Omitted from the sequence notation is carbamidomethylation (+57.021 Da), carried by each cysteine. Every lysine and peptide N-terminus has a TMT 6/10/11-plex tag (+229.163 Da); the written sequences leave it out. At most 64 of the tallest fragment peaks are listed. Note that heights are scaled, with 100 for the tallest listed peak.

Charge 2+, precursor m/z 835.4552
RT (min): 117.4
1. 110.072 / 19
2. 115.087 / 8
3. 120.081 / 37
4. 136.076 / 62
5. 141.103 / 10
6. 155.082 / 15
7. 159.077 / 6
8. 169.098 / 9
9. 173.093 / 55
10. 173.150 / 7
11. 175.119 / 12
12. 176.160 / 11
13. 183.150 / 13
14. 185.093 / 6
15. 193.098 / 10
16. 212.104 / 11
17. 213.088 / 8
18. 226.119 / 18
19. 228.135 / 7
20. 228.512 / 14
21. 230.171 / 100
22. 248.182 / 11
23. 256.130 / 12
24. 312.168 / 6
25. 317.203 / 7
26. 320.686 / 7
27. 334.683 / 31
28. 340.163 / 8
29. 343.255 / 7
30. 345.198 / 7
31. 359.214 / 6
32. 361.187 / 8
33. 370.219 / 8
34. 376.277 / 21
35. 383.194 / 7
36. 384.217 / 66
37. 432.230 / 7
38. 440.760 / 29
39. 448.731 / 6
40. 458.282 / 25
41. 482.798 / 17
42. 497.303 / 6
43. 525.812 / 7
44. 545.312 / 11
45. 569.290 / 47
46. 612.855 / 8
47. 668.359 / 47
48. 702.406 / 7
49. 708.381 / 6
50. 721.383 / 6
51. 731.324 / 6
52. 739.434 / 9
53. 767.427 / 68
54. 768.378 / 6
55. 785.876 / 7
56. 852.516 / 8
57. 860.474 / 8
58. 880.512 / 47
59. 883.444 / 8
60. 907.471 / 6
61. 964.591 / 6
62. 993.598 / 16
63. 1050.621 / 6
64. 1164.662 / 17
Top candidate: SHDVVIIGGGPAGYV - 99%
Modifications: only the fixed ones
Theoretical neutral mass: 1668.9038 Da
Intensity explained: 47%
Cleavages seen: 8 of 14
Protein match: Dihydrolipoyl dehydrogenase, mitochondrial (LPD1, P09624)
Residues: 26-40
Taxon: Saccharomyces cerevisiae
Neutral mass: 1668.896 Da
Termini: one end was not made by the enzyme
What each peak is: immonium H (110.072), immonium Y (136.076), int. GGP (212.104), int. GPA (226.119), int. IGG (228.135), cleaved tag (230.171), b1 (317.203), b7++ (497.303), b8++ (525.812), b9-H2O++ (545.312), b3 (569.290), b4 (668.359), a5 (739.434), b5 (767.427), a6 (852.516), b6 (880.512), b7 (993.598), b8 (1050.621), b10 (1164.662)

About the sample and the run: Species of origin: Saccharomyces cerevisiae. Experimental condition: strain: BY4743 (diploid); material: isolated nuclei. Digestion was done with trypsin. The instrument in this experiment was Q Exactive.